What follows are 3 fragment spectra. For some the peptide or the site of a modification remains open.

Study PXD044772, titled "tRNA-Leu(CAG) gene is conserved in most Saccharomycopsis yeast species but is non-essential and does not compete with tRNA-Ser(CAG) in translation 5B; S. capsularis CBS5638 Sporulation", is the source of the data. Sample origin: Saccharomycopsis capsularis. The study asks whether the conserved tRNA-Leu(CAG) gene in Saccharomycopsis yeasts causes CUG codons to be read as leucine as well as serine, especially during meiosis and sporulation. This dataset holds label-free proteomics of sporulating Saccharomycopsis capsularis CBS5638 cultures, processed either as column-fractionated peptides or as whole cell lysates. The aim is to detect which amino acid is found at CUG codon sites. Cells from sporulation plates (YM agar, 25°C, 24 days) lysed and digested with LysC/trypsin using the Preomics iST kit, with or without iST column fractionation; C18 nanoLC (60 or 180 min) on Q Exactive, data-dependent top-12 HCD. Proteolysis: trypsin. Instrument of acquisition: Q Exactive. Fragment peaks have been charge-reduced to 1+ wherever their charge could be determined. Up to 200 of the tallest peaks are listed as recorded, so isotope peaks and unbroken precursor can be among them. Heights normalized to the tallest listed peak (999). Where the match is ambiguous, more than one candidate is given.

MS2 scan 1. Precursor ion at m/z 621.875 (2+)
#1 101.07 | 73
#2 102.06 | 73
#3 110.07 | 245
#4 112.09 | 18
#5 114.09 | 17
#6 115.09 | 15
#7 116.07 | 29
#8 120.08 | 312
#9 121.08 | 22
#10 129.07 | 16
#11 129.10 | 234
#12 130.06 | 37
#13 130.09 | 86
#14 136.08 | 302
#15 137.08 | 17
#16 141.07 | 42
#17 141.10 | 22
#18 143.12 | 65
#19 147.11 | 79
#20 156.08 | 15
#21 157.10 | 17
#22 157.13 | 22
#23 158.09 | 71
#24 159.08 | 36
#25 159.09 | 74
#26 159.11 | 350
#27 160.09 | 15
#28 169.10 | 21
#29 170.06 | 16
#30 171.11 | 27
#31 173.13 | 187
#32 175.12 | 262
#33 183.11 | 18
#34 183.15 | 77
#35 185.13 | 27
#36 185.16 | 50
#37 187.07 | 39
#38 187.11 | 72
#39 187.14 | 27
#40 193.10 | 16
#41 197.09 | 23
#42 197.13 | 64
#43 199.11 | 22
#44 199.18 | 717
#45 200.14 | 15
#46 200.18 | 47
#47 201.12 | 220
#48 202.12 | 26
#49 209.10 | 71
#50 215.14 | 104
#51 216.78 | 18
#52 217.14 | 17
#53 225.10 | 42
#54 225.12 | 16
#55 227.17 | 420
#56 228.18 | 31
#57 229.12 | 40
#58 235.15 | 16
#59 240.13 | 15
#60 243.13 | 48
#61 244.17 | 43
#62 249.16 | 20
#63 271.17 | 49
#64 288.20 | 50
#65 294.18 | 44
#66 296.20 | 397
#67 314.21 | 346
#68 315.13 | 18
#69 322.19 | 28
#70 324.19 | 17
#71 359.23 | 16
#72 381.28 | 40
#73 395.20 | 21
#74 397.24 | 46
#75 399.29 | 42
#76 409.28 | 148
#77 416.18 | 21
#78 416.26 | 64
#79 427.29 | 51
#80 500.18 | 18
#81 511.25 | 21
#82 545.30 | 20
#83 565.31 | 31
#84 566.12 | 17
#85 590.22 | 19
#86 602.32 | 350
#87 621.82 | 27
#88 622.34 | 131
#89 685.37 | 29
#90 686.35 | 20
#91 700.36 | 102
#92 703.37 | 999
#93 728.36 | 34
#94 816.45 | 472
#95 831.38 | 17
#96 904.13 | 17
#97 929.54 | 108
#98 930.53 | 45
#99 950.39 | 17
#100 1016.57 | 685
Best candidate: not identified

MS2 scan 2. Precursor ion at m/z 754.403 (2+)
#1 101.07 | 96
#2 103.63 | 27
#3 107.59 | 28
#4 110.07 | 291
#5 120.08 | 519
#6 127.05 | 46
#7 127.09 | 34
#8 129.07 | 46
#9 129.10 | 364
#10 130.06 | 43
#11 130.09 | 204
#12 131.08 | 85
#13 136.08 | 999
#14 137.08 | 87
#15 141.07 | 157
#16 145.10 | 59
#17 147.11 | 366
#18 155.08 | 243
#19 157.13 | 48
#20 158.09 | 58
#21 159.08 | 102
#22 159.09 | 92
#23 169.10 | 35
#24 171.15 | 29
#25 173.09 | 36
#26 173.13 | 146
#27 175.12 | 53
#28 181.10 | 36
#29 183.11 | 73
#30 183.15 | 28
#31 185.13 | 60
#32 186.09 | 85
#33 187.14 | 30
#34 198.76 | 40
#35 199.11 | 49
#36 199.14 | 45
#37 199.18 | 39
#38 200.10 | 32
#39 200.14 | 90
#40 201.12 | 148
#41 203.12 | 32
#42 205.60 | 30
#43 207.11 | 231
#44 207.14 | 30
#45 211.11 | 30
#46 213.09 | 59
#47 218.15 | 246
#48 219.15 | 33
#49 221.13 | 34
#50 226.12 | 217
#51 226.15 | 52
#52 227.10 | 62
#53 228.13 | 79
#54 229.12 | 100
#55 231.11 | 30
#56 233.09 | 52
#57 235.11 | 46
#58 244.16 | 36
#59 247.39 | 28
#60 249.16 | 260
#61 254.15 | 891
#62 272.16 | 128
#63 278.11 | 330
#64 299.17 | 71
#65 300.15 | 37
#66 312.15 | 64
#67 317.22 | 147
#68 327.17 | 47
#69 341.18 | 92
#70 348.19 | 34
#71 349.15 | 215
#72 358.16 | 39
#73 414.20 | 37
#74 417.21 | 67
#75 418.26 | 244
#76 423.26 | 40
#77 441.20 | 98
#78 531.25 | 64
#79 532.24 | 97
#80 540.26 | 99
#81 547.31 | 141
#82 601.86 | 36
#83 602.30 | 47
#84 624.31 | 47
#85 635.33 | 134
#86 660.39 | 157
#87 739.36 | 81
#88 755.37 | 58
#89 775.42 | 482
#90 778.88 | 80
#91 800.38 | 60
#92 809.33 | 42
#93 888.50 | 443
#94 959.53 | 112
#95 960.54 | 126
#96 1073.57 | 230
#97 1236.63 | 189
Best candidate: not identified

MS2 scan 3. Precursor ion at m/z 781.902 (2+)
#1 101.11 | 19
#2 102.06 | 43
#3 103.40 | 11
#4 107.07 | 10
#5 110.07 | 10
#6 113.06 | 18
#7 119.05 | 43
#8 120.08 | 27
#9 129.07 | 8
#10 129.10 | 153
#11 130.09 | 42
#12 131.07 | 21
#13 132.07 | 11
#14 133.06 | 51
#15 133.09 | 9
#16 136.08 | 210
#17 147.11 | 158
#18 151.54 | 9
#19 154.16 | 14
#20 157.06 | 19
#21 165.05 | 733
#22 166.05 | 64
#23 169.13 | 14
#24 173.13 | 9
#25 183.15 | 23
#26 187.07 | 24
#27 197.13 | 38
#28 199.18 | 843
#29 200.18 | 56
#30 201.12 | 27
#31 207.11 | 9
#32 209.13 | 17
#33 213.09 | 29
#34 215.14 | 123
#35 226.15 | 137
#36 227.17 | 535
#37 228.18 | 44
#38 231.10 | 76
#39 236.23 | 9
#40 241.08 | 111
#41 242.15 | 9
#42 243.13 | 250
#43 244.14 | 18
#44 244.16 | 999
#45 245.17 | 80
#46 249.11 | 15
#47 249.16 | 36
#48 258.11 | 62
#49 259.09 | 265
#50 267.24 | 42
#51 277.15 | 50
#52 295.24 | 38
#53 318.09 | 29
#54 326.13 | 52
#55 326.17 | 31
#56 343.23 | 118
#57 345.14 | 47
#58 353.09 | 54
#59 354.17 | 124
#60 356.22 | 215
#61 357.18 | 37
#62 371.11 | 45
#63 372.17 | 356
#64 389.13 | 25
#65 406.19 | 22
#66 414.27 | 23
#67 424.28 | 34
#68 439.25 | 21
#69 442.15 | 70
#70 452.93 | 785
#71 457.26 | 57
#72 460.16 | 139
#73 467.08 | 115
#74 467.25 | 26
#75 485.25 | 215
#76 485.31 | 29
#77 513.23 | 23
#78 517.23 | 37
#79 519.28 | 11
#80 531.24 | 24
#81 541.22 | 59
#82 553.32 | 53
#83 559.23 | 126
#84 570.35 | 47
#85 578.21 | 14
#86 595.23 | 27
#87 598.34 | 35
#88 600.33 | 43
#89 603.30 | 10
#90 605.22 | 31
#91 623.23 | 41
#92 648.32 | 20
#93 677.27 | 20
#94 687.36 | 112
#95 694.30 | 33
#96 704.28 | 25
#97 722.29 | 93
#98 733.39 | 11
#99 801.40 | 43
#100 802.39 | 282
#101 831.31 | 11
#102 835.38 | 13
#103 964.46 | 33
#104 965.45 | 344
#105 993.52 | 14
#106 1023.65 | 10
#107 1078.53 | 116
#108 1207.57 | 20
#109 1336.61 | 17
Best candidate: LLEELLTSDAPVPK with a calcium ion in place of two protons (+37.947 Da) (unlocalised) (confidence 90%)
Assignments: 244.16 y2, 199.18 a2, 227.17 b2, 372.17 internal LEE, 965.45 y9, 356.22 b3, 485.25 b4, 147.11 y1, 129.10 y1-H2O, 226.15 y2-H2O, 354.17 internal LEE-H2O, 343.23 y3, 1078.53 y10, 245.17 y2 isotope, 457.26 a4, 200.18 a2 isotope, 570.35 a5, 228.18 b2 isotope, 102.06 E immonium, 130.09 y1-NH3, 598.34 b5, 467.25 b4-H2O, 1207.57 y11, 101.11 K immonium, 1336.61 y12